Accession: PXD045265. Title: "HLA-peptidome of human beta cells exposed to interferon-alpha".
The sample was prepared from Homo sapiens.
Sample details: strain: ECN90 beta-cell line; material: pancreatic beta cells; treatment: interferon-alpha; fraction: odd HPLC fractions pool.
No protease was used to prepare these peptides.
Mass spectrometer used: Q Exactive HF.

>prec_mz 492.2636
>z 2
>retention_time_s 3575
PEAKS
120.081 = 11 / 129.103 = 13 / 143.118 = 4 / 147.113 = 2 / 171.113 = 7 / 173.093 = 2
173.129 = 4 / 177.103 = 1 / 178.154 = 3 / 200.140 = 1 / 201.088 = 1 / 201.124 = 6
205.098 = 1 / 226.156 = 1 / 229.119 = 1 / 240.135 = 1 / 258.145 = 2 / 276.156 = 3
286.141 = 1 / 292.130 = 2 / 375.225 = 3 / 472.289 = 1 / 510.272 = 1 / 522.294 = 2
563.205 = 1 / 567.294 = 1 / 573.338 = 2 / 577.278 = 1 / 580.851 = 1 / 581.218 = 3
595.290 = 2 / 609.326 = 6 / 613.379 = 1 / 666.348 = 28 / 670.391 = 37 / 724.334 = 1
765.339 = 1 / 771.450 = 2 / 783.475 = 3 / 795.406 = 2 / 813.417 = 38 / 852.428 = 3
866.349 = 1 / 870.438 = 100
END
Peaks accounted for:
147.113 → y1
276.156 → y2
375.225 → y3
522.294 → y4
609.326 → y5
666.348 → y6
813.417 → y7
870.438 → y8
171.113 → b2
129.103 → y1-H2O
258.145 → y2-H2O
795.406 → y7-H2O
852.428 → y8-H2O
143.118 → a2
177.103 → int(GF-CO)
201.124 → int(VE-CO)
205.098 → int(GF)
229.119 → int(VE)
292.130 → int(FGS)
120.081 → immonium F
Putative peptide: IGFGSFVEK [toss-up, 60%]; else LGFGSFVEK [long shot, 35%]
Measured neutral mass: 982.513 Da